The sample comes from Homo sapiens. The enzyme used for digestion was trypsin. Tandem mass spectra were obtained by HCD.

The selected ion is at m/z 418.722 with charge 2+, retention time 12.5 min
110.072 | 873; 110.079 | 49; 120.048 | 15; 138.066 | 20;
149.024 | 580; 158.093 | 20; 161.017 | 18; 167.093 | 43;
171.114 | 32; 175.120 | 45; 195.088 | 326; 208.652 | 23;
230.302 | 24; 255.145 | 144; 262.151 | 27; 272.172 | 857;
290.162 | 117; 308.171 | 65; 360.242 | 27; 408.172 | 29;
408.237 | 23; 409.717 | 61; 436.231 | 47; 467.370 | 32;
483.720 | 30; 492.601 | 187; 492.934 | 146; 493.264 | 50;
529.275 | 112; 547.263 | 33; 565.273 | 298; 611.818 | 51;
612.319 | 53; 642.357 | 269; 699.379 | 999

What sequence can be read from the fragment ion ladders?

The precursor ion at m/z 418.722 carries charge 2+, so its neutral mass is 835.429 Da.

The y-ion series, read from the C-terminus, with a start of 19.018 (water plus a proton):
y1 175.120: +156.102 = R
y2 272.172: +97.052 = P
y4 529.275: +257.103 = a mass that would fit A + W, or C(+57.02) + P, or E + Q
y5 642.357: +113.082 = L/I
y6 699.379: +57.022 = G
The last y ion falls 137.06 short of MH+, which corresponds to H

From the N-terminus, the b series, with one proton (1.007) as its origin:
b2 195.088: +194.081 = a mass that would fit G + H
b3 308.171: +113.083 = L/I
b4 436.231: +128.060 = Q
b5 565.273: +129.042 = E
What remains between the final b ion and the whole peptide (MH+, less water)? 253.15 = a mass that would fit P + R

Peptide: HGLQEPR | calculated mass: 835.430 Da. The steps do not tell L from I, so the letters chosen there are not shown by the ladders.

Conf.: very high, 99%
Peak identities: 110.072 is H immonium, 158.093 is y1-NH3, 167.093 is a2, 171.114 is internal GL, 175.120 is y1, 195.088 is b2, 255.145 is y2-NH3, 272.172 is y2, 290.162 is b3-H2O, 308.171 is b3, 408.237 is a4, 409.717 is p-H2O++, 436.231 is b4, 529.275 is y4, 547.263 is b5-H2O, 565.273 is b5, 642.357 is y5, 699.379 is y6